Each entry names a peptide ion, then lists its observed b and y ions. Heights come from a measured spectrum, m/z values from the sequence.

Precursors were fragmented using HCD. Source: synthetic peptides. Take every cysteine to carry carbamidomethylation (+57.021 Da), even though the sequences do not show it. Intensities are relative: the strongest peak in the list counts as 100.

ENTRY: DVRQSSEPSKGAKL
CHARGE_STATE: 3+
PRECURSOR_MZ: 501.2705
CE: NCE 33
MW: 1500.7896
#;ProductMz;Rel. Int. [%];assignment
1;132.10;27.9;y(1)
2;215.10;5.6;b(2)
3;250.13;2.2;b(4)++
4;258.68;2.5;y(5)++
5;260.20;8.6;y(2)
6;293.65;4.0;b(5)++
7;302.19;1.8;y(6)++
8;331.23;1.7;y(3)
9;337.17;4.6;b(6)++
10;350.72;100.0;y(7)++
11;371.20;6.8;b(3)
12;388.26;15.1;y(4)
13;401.69;5.2;b(7)++
14;450.21;1.4;b(8)++
15;458.76;1.5;y(9)++
16;499.26;10.5;b(4)
17;516.35;11.8;y(5)
18;586.29;24.6;b(11)++
19;586.29;24.6;b(5)
20;603.38;22.6;y(6)
21;621.81;12.6;b(12)++
22;644.35;7.7;y(12)++
23;673.33;38.1;b(6)
24;685.85;38.8;b(13)++
25;700.44;69.6;y(7)
26;802.37;76.4;b(7)
27;829.48;3.9;y(8)
28;986.45;4.8;b(9)
$$$$

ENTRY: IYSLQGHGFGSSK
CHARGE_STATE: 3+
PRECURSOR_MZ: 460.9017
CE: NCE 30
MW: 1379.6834
#;ProductMz;Rel. Int. [%];assignment
1;147.11;42.3;y(1)
2;277.15;15.2;b(2)
3;378.20;5.5;y(4)
4;452.72;20.9;y(9)++
5;509.26;25.4;y(10)++
6;552.78;100.0;y(11)++
7;582.29;17.4;y(6)
8;605.33;12.8;b(5)
9;634.31;63.7;y(12)++
10;719.35;9.7;y(7)
11;776.37;24.1;y(8)
12;904.43;13.7;y(9)
$$$$

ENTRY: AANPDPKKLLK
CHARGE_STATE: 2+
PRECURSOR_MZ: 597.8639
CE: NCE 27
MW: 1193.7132
#;ProductMz;Rel. Int. [%];assignment
1;143.08;20.9;b(2)
2;147.11;27.7;y(1)
3;257.12;40.3;b(3)
4;260.20;11.3;y(2)
5;363.77;3.6;y(6)++
6;373.28;4.3;y(3)
7;421.28;3.9;y(7)++
8;469.20;14.8;b(5)
9;469.81;61.8;y(8)++
10;501.38;3.5;y(4)
11;524.81;11.1;b(10)++
12;526.83;78.5;y(9)++
13;562.35;18.6;y(10)++
14;726.52;72.0;y(6)
15;822.45;6.1;b(8)
16;841.55;8.2;y(7)
17;935.53;13.9;b(9)
18;938.60;100.0;y(8)
19;1048.61;27.6;b(10)
20;1052.65;11.3;y(9)
$$$$

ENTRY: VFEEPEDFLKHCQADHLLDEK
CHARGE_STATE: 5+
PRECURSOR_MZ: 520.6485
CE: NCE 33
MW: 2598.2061
#;ProductMz;Rel. Int. [%];assignment
1;147.11;40.5;y(1)
2;247.14;41.2;b(2)
3;276.16;95.8;y(2)
4;376.19;14.5;b(3)
5;377.71;10.7;y(6)++
6;391.18;27.7;y(3)
7;435.22;4.9;y(7)++
8;455.88;7.9;y(11)+++
9;470.74;4.7;y(8)++
10;498.58;8.4;y(12)+++
11;504.27;32.2;y(4)
12;505.23;12.7;b(4)
13;536.27;9.9;y(13)+++
14;585.29;25.7;y(14)+++
15;602.28;10.1;b(5)
16;614.78;16.7;y(10)++
17;617.35;20.6;y(5)
18;623.64;25.0;y(15)+++
19;666.65;16.7;y(16)+++
20;683.31;48.0;y(11)++
21;699.00;66.4;y(17)+++
22;699.32;100.0;b(17)+++
23;737.02;9.2;b(18)+++
24;747.36;20.2;y(12)++
25;754.41;16.6;y(6)
26;803.90;13.3;y(13)++
27;869.44;10.4;y(7)
28;877.44;11.4;y(14)++
29;934.95;14.8;y(15)++
30;940.47;11.7;y(8)
31;999.47;9.9;y(16)++
32;1068.53;5.0;y(9)
33;1228.56;5.3;y(10)
34;1365.62;5.6;y(11)
$$$$